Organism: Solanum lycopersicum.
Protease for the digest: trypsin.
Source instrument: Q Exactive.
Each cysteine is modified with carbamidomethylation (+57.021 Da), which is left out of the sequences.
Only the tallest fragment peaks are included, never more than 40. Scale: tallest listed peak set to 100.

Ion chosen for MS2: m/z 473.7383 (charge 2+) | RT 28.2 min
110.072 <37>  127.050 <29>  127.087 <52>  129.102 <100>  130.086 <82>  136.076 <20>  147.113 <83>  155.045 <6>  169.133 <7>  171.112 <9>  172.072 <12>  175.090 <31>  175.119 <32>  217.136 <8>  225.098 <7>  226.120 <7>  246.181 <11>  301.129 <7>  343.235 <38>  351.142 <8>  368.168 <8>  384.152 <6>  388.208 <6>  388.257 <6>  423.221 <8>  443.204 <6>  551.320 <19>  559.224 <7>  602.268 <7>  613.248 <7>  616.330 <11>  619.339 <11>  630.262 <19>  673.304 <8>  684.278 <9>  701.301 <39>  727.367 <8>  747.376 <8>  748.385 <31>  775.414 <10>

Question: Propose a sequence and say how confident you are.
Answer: {"GNSHYAAVK": 0.90}

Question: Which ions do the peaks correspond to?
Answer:
  147.113 y1
  246.181 y2
  388.257 y4
  551.320 y5
  775.414 y7
  388.208 y7++
  172.072 b2
  559.224 b5
  630.262 b6
  701.301 b7
  129.102 y1-H2O
  130.086 y1-NH3
  155.045 b2-NH3
  684.278 b7-NH3
  602.268 a6
  673.304 a7
  171.112 int. AV
  225.098 int. SH
  301.129 int. HY
  443.204 int. HYAA
  110.072 Imm-H
  136.076 Imm-Y

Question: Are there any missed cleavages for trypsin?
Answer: None were missed.

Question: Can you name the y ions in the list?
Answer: y1, y2, y4, y5 and y7.